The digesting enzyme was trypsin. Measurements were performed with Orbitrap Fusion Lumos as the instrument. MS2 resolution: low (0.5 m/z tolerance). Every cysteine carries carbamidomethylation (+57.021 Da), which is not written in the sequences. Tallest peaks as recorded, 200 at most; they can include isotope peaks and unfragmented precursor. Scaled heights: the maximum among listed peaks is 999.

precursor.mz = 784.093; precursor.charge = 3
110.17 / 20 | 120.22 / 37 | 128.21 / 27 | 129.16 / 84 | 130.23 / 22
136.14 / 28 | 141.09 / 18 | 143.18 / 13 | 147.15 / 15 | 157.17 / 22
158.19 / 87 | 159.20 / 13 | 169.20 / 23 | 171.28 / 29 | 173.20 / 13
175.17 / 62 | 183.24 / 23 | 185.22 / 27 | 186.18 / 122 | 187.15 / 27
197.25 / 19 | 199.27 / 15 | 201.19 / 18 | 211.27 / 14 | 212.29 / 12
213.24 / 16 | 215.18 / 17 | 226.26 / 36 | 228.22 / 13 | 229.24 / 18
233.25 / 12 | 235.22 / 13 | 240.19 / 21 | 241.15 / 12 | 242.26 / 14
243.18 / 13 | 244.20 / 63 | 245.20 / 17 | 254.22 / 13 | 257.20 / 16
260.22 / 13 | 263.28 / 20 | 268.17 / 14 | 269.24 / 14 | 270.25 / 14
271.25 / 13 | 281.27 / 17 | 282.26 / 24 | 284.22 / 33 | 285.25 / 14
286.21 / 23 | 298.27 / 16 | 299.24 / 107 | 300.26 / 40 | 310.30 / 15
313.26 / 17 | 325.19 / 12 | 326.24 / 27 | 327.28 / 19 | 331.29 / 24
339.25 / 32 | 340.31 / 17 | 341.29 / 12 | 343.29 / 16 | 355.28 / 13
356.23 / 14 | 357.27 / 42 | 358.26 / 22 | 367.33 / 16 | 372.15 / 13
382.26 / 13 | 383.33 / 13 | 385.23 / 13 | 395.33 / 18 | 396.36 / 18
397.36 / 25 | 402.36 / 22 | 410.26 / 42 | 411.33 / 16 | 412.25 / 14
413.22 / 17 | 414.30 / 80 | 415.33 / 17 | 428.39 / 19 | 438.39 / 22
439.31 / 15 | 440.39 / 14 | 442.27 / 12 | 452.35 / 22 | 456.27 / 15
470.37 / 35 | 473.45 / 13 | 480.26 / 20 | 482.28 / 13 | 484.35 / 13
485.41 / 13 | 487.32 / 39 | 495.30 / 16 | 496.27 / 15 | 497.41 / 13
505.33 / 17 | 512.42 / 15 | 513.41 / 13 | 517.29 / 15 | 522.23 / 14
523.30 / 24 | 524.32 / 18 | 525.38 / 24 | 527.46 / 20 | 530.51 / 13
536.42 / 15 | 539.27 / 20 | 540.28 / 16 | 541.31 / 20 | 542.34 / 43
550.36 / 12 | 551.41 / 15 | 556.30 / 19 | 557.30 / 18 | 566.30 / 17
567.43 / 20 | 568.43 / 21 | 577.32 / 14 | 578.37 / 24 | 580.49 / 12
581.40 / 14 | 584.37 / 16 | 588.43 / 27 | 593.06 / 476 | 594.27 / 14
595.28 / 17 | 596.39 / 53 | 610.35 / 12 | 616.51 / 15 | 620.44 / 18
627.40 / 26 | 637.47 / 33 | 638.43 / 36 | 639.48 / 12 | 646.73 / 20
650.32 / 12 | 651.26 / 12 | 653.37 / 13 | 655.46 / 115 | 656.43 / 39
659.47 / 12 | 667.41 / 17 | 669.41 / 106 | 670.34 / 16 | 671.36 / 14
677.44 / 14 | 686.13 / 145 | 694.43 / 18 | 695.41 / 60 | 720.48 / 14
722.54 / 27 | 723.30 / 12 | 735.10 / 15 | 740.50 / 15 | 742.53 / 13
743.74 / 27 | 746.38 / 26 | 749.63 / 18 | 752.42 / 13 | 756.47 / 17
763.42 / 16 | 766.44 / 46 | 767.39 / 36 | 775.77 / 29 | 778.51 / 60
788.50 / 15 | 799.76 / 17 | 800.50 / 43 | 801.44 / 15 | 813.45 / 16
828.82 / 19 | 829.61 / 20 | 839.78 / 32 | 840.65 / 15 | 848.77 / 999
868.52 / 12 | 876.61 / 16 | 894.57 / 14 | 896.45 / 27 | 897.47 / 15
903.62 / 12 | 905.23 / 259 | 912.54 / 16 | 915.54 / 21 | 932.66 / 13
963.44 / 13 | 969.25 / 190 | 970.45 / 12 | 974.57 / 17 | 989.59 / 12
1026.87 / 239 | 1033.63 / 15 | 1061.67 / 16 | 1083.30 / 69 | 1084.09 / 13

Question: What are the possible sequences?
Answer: NALDKIPLDADLRDAIELAQR
Confidence: very strong

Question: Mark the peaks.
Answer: 157.17 (y1-H2O) | 158.19 (a2 or y1-NH3) | 175.17 (y1) | 186.18 (b2) | 282.26 (b3-NH3) | 286.21 (y2-NH3) | 299.24 (b3) | 357.27 (y3-NH3) | 414.30 (b4) | 415.33 (b4 isotope) | 470.37 (y4-NH3) | 487.32 (y4) | 542.34 (b5) | 593.06 (y10++) | 637.47 (b6-H2O) | 638.43 (b6-NH3) | 639.48 (b6-NH3 isotope) | 655.46 (b6) | 656.43 (b6 isotope) | 686.13 (y12++) | 800.50 (y7) | 801.44 (y7 isotope) | 848.77 (y15++) | 905.23 (y16++) | 915.54 (y8) | 969.25 (y17++) | 1026.87 (y18++) | 1083.30 (y19++)

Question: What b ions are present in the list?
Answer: b2, b3, b4, b5 and b6.

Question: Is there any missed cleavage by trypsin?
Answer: 2 in total, after K5 and R13.

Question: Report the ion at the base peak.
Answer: The ion observed at m/z 848.77 is y15++. It represents the last 15 residues (PLDADLRDAIELAQR), charge 2+.

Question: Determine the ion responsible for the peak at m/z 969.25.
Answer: m/z 969.25 is due to y17++, that is, the last 17 residues (KIPLDADLRDAIELAQR), charge 2+.